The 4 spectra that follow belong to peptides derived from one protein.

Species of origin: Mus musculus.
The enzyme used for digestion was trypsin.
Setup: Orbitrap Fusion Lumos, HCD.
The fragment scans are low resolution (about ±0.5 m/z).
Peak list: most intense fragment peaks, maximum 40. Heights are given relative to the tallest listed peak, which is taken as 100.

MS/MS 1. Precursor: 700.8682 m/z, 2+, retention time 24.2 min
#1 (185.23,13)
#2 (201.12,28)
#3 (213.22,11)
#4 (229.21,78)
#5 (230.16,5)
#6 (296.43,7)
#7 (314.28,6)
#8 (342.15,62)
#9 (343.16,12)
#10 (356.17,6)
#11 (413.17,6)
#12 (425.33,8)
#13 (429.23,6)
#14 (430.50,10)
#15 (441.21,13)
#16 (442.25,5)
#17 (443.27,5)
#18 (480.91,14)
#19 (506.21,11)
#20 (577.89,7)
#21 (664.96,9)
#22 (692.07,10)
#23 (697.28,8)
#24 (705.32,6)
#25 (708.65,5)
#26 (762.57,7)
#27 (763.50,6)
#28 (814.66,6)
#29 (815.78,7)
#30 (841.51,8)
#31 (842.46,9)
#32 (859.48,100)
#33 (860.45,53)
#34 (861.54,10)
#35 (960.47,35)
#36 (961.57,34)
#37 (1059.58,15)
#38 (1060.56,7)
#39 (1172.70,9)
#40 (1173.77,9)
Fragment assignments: y4 at 506.21, y6 at 705.32, y7 at 762.57, y8 at 859.48, y8^2 at 430.50, y9 at 960.47, y9^2 at 480.91, y10 at 1059.58, y11 at 1172.70, b2 at 229.21, b3 at 342.15, b4 at 441.21, y8-H2O at 841.51, y8-NH3 at 842.46, y11-H2O^2 at 577.89, a2 at 201.12, a3 at 314.28, a4 at 413.17, p-H2O^2 at 692.07, b4+i at 442.25, y8+i at 860.45, y10+i at 1060.56
Call: VELVTPGAQETEK
Confidence: 0.99

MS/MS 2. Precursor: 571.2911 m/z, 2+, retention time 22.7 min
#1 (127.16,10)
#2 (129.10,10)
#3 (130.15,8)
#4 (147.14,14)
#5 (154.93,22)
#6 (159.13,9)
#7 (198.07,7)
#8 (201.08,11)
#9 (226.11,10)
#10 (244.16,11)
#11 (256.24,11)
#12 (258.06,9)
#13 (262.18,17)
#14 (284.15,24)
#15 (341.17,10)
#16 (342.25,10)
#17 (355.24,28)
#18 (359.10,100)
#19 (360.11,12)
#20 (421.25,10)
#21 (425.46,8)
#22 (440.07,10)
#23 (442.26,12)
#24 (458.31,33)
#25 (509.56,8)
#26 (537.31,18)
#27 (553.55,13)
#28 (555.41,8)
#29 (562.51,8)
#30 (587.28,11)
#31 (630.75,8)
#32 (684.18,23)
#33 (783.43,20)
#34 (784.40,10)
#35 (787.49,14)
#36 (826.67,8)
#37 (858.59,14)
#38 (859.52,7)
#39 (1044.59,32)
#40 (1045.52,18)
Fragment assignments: y1 at 147.14, y2 at 262.18, y3 at 359.10, y4 at 458.31, y5 at 587.28, y7 at 787.49, y8 at 858.59, y10 at 1044.59, b3 at 284.15, b4 at 355.24, b5 at 442.26, b6 at 555.41, b8 at 783.43, y1-H2O at 129.10, y2-H2O at 244.16, y3-H2O at 341.17, b6-H2O at 537.31, a2 at 127.16, a3 at 256.24, p-H2O^2 at 562.51, y3+i at 360.11, b8+i at 784.40, y8+i at 859.52, y10+i at 1045.52
Call: PGEASIEVPDK
Confidence: 0.99

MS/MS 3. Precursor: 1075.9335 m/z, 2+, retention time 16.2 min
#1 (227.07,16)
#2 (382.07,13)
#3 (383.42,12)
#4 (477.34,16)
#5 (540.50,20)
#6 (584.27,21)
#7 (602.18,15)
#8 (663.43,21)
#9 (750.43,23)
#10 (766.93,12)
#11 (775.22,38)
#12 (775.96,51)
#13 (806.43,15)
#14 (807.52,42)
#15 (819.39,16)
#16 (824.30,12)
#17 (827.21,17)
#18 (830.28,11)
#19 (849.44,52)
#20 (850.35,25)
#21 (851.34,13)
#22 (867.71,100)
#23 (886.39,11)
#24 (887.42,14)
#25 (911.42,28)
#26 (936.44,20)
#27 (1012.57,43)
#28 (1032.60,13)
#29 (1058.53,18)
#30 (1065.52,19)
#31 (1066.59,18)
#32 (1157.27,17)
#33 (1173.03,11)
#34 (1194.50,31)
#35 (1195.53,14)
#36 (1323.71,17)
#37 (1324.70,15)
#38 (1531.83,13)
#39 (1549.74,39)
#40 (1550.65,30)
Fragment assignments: y5 at 477.34, y7 at 663.43, y8 at 750.43, y9 at 807.52, y10 at 936.44, y11 at 1065.52, y12 at 1194.50, y13 at 1323.71, y15 at 1549.74, y15^2 at 775.22, y17^2 at 867.71, y21^2 at 1032.60, b7-H2O at 584.27, a11 at 1058.53, y12+i at 1195.53, y13+i at 1324.70, y15+i at 1550.65
Call: SGEGSPSPEEEEEGSGEGASSR
Confidence: 0.99

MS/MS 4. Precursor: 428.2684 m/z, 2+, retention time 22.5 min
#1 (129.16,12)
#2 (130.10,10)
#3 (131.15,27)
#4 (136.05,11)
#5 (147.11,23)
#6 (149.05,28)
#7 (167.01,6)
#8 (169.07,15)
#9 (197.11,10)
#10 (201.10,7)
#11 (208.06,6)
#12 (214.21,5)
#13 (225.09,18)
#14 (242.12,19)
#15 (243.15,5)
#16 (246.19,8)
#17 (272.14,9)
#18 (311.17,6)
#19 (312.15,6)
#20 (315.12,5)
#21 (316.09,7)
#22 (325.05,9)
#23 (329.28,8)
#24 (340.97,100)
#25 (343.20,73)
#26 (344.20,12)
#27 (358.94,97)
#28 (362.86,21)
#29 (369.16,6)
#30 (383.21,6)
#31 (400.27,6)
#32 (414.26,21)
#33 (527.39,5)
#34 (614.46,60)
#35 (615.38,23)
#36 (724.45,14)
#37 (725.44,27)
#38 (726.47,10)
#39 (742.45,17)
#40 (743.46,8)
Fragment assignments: y1 at 147.11, y2 at 246.19, y3 at 343.20, y4 at 414.26, y5 at 527.39, y6 at 614.46, y7 at 742.45, b2 at 242.12, b3 at 329.28, y1-H2O at 129.16, y7-H2O at 724.45, y7-NH3 at 725.44, y7-H2O^2 at 362.86, b2-NH3 at 225.09, b3-H2O at 311.17, b3-NH3 at 312.15, a2 at 214.21, y6+i at 615.38, y7-NH3+i at 726.47, y7+i at 743.46
Call: IQSLAPVK
Confidence: 0.99

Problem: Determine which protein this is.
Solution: Periaxin (Prx, O55103).

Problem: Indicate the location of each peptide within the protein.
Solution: IQSLAPVK (129-136), PGEASIEVPDK (767-777), VELVTPGAQETEK (1045-1057), SGEGSPSPEEEEEGSGEGASSR (1279-1300).

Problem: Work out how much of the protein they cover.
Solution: That is 54 of 1391 residues, so 4%.